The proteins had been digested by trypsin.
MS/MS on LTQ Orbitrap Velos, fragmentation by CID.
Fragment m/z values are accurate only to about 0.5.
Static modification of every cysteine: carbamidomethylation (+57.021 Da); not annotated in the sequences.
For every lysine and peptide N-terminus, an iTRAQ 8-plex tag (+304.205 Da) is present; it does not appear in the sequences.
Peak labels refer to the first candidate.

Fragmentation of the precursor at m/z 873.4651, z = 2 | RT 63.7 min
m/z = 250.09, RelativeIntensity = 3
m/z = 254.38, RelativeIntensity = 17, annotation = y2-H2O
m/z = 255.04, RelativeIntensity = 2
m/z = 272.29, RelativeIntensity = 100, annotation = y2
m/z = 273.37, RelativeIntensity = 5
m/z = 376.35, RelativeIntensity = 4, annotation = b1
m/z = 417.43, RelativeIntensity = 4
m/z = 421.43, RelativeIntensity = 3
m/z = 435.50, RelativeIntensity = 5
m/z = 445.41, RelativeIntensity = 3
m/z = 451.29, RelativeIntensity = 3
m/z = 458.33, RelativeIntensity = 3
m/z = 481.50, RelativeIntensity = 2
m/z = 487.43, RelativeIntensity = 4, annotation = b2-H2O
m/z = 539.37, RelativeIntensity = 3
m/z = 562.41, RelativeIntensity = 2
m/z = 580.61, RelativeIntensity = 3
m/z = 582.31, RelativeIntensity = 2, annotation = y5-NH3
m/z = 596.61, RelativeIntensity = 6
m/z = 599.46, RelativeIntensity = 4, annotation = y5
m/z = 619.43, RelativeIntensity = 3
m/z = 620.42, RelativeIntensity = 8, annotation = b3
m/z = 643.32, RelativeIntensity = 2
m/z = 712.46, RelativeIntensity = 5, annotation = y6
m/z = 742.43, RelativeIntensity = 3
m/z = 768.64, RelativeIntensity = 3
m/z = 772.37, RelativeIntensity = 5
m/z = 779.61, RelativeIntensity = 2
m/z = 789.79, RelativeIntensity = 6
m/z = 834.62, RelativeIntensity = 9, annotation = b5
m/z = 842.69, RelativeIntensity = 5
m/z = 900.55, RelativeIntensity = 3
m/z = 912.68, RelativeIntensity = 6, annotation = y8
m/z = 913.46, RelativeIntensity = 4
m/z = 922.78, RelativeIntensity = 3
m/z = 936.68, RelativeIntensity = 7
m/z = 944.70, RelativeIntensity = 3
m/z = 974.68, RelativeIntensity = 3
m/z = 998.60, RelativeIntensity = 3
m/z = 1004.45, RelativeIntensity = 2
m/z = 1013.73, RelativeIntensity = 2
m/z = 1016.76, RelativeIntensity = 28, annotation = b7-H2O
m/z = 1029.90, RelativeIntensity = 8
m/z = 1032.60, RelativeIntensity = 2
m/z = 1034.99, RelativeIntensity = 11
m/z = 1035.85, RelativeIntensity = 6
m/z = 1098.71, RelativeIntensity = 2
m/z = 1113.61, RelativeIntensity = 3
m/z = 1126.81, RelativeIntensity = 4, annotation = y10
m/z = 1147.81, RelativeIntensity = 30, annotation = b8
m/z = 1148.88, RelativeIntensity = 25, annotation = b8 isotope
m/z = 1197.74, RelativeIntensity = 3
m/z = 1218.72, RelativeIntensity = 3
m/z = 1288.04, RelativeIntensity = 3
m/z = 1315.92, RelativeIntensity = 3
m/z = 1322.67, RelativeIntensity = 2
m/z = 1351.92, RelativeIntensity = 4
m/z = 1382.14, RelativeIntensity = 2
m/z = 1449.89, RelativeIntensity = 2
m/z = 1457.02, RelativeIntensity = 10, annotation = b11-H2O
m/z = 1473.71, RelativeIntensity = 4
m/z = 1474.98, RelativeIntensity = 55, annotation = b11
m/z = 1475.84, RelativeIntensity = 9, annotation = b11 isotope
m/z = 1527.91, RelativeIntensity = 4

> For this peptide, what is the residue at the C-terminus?
R, arginine.

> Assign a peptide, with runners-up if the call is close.
AEDTISILPDDPR
Probability correct: 98%

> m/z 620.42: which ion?
m/z 620.42 is b3: the first 3 residues (AED), charge 1+.

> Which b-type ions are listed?
b1, b3, b5, b8 and b11.